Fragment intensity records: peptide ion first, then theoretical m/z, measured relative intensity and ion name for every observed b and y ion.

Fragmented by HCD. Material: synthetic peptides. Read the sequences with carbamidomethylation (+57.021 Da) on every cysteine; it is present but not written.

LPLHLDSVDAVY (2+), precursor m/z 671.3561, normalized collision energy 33
182.081 62 y1
211.144 3 b2
281.150 22 y2
388.719 4 b7²⁺
438.253 3 b8²⁺
461.287 18 b4
495.766 87 b9²⁺
531.285 11 b10²⁺
574.371 13 b5
689.398 14 b6
776.430 14 b7
875.499 12 b8
990.525 63 b9
1061.563 100 b10
1160.631 13 b11

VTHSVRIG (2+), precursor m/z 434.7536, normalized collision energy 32
201.123 6 b2
334.696 80 y6²⁺
345.224 4 y3
385.219 32 y7²⁺
444.293 17 y4
531.325 100 y5
668.384 47 y6
769.432 12 y7

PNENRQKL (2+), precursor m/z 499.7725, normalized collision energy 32
212.103 40 b2
260.197 12 y2
341.146 13 b3
434.225 37 b7²⁺
451.246 20 y7²⁺
611.290 12 b5
658.399 31 y5
739.348 8 b6
787.442 50 y6
867.443 6 b7
901.485 100 y7

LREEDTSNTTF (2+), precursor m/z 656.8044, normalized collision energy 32
166.086 47 y1
267.134 57 y2
270.192 7 b2
372.680 5 b6²⁺
523.741 28 b9²⁺
528.278 12 b4
643.305 56 b5
744.352 40 b6
831.384 56 b7
945.427 100 b8
1046.475 44 b9
1147.523 11 b10

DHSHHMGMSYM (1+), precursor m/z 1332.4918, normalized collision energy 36
253.093 28 b2
313.122 4 y2
340.125 32 b3
400.154 2 y3
477.184 65 b4
588.216 2 y5
614.243 100 b5
719.256 5 y6
745.283 44 b6
802.305 32 b7
856.315 83 y7
933.345 23 b8
993.374 25 y8
1020.377 6 b9
1080.406 13 y9
1183.441 4 b10
1217.465 15 y10

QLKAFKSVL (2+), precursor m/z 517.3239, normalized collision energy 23
132.102 50 y1
231.170 25 y2
242.150 50 b2
396.753 50 y7²⁺
451.777 75 b8²⁺
593.366 25 y5
664.403 50 y6
716.445 50 b6
792.498 100 y7

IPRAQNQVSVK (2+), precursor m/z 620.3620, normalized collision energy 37
147.113 100 y1
211.144 5 b2
246.181 42 y2
333.213 50 y3
340.696 20 b6²⁺
367.245 9 b3
404.725 52 b7²⁺
432.282 6 y4
454.259 11 b8²⁺
497.775 10 b9²⁺
563.820 17 y10²⁺
566.341 15 b5
680.384 44 b6
802.442 6 y7
808.442 88 b7
873.479 10 y8
907.511 32 b8
994.543 57 b9
1093.611 22 b10
1126.633 5 y10

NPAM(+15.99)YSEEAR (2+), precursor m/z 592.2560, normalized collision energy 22
175.119 6 y1
212.103 27 b2
246.156 15 y2
283.140 18 b3
375.199 7 y3
430.175 19 b4
451.190 3 y7²⁺
486.708 24 y8²⁺
504.241 9 y4
535.235 100 y9²⁺
591.273 30 y5
593.239 8 b5
680.271 2 b6
754.337 39 y6
809.313 1 b7
901.372 38 y7
938.356 5 b8
972.409 16 y8
1009.393 2 b9

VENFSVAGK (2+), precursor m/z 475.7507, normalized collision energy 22
147.113 1 y1
204.134 5 y2
229.118 56 b2
275.171 7 y3
343.161 8 b3
361.695 3 y7²⁺
374.240 3 y4
426.217 3 y8²⁺
461.272 14 y5
490.230 2 b4
608.340 15 y6
722.383 100 y7
851.426 29 y8

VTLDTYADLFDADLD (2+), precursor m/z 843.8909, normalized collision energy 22
201.123 12 b2
247.129 55 y2
429.234 9 b4
530.282 12 b5
548.220 100 y5
693.345 22 b6
695.288 39 y6
764.383 28 b7
808.372 14 y7
879.409 27 b8
992.494 47 b9
1139.562 24 b10
1254.589 12 b11
1325.626 14 b12
1440.653 65 b13

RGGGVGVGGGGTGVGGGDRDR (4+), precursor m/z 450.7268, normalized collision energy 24
175.119 2 y1
242.635 2 b6²⁺
292.169 4 b7²⁺
320.680 5 b8²⁺
328.173 2 b4
349.191 2 b9²⁺
366.673 5 y7²⁺
387.518 2 y13³⁺
406.525 3 y14³⁺
416.207 3 y8²⁺
427.241 6 b5
439.548 1 y15³⁺
444.718 18 y9²⁺
484.263 62 b6
495.242 7 y10²⁺
523.752 12 y11²⁺
552.263 23 y12²⁺
580.774 28 y13²⁺
583.331 22 b7
609.284 100 y14²⁺
640.353 5 b8
658.819 1 y15²⁺
697.374 1 b9

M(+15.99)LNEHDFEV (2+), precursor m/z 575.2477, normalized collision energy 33
118.086 84 y1
247.129 9 y2
261.127 38 b2
321.139 8 b5²⁺
375.170 11 b3
378.653 66 b6²⁺
394.197 4 y3
452.187 11 b7²⁺
504.212 19 b4
516.708 4 b8²⁺
641.271 19 b5
646.283 24 y5
756.298 100 b6
775.326 7 y6
889.369 30 y7
903.367 58 b7
1002.453 14 y8
1032.409 42 b8

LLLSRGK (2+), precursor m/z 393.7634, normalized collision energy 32
227.175 13 b2
280.679 4 y5²⁺
337.221 6 y6²⁺
447.267 22 y4
560.352 100 y5
673.436 30 y6

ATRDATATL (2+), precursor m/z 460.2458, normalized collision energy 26
132.102 39 y1
173.092 7 b2
233.150 51 y2
304.187 2 y3
308.656 2 b6²⁺
329.193 1 b3
344.175 4 b7²⁺
394.698 13 b8²⁺
444.220 3 b4
515.257 6 b5
616.305 26 b6
687.342 100 b7
747.400 1 y7
788.390 65 b8